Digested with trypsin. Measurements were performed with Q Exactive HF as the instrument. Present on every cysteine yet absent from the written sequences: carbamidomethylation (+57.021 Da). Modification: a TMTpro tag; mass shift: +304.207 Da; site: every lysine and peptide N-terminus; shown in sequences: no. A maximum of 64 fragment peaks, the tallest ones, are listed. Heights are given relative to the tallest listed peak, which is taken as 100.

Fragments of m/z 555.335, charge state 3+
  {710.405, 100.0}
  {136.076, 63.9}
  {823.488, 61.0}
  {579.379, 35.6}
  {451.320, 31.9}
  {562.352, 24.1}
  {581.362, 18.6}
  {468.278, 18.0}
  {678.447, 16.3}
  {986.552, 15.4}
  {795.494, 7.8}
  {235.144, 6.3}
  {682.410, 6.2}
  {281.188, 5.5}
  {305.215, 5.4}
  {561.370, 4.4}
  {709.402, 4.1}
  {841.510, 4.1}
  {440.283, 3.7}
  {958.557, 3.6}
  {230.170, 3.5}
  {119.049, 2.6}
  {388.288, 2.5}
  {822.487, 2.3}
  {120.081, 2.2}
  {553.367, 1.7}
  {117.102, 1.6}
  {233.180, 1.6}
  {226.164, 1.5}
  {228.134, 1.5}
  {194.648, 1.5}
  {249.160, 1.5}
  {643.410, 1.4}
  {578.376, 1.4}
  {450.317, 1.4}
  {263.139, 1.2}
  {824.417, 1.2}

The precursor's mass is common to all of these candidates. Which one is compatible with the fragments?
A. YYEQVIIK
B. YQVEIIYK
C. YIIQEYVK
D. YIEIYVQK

It is D, YIEIYVQK.

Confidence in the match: 0.99
Peak labels: y1 (451.320), y1^2 (226.164), y2 (579.379), y3 (678.447), y4 (841.510), b1 (468.278), b2 (581.362), b3 (710.405), b4 (823.488), b5 (986.552), y2-H2O (561.370), y2-NH3 (562.352), a1 (440.283), a2 (553.367), a3 (682.410), a4 (795.494), a5 (958.557), int. VQ (228.134), int. YV-CO (235.144), int. YV (263.139), imm. Y (136.076), whole tag (305.215)